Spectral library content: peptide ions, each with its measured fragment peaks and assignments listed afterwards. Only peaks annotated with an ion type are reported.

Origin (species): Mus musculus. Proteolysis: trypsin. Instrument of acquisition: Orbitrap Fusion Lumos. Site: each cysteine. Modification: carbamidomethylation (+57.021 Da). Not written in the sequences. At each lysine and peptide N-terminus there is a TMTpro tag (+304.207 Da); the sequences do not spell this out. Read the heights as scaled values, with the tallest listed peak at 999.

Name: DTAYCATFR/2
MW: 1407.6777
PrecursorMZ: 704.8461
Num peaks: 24
120.080 163 F immonium
136.075 318 Y immonium
158.092 139 y1-NH3
175.118 568 y1
305.160 139 y2-NH3
305.213 206 intact tag
315.111 62 internal CAT-H2O
322.187 100 y2
333.122 111 internal CAT
395.137 77 internal AYC
406.207 84 y3-NH3
420.240 185 b1
423.234 86 y3
494.271 74 y4
521.288 106 b2
564.329 86 a3
592.325 345 b3
637.275 84 y5-NH3
654.299 96 y5
755.388 233 b4
817.364 88 y6
888.400 139 y7
915.419 110 b5
989.448 999 y8
Assignment confidence: very strong, 99%

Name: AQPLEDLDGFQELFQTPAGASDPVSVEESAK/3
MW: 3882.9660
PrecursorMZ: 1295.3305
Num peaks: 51
120.080 247 F immonium
141.102 43 internal PA-CO
169.097 68 internal PA
169.133 66 internal PV-CO
197.128 59 internal PV
212.102 60 internal QT-H2O
213.086 87 internal DP
226.118 111 internal QP
229.118 43 internal DL
230.113 55 internal QT
258.108 145 internal QE
266.149 62 internal PVS-H2O
276.134 120 internal FQ
284.160 37 internal PVS
297.155 93 internal PAGA
305.214 150 intact tag
340.186 40 internal PLE
348.256 71 a1
371.192 40 internal QEL
376.251 342 b1
451.319 349 y1
455.213 149 internal PLED
462.195 47 internal GFQE
476.315 93 a2
499.214 205 internal PAGASD
504.309 999 b2
522.356 162 y2
601.362 112 b3
609.388 262 y3
683.323 78 internal PLEDLD
686.451 102 a4
714.445 350 b4
738.430 167 y4
815.494 51 a5
843.487 270 b5
849.461 57 y5-H2O
867.471 305 y5
958.514 588 b6
966.541 97 y6
1053.572 301 y7
1071.598 202 b7
1186.623 334 b8
1231.682 45 y9-H2O
1243.645 293 b9
1249.692 403 y9
1362.718 149 a10
1390.712 185 b10
1451.748 60 y11
1518.764 64 b11
1647.814 224 b12
1747.896 100 y15
Assignment confidence: very strong, 99%